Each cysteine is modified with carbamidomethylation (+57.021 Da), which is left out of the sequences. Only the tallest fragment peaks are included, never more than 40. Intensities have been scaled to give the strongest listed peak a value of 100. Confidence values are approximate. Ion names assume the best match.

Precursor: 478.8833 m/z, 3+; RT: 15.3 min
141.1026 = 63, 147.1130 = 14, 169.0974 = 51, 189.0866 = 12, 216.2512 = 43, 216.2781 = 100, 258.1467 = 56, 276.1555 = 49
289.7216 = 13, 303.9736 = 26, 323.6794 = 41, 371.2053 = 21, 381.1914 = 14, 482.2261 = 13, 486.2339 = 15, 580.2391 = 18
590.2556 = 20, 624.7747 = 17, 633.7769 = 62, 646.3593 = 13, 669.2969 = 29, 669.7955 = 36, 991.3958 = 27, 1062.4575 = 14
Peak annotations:
141.1026 a2
633.7769 y11++
258.1467 y2-H2O
169.0974 b2
276.1555 y2
323.6794 y5++
669.7955 y12++ 13C
669.2969 y12++
371.2053 DVR internal
590.2556 y10++
580.2391 b11++
624.7747 y11-H2O++
486.2339 DDVR internal
381.1914 y6++
147.1130 y1
482.2261 y8++
646.3593 y5
189.0866 ST internal
Top candidate: PASTDSDDVRDEK (99%)
Modifications: none
Calculated mass: 1433.6270 Da
Share of listed intensity explained: 71%
Bonds covered: 8 of 12
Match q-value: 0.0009
From protein: Glucose-6-phosphate 1-dehydrogenase (G6PD, A0AAA9SCJ6)
Residues: 346-358
Protein's organism: Bos taurus

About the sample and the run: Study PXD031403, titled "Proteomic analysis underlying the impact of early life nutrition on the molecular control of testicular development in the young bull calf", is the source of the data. Organism(s): Bos taurus. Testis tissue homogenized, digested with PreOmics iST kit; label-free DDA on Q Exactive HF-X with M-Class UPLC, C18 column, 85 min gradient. Conditions of this sample: material: testes parenchyma. Enzyme: trypsin. Fragmentation technique: HCD.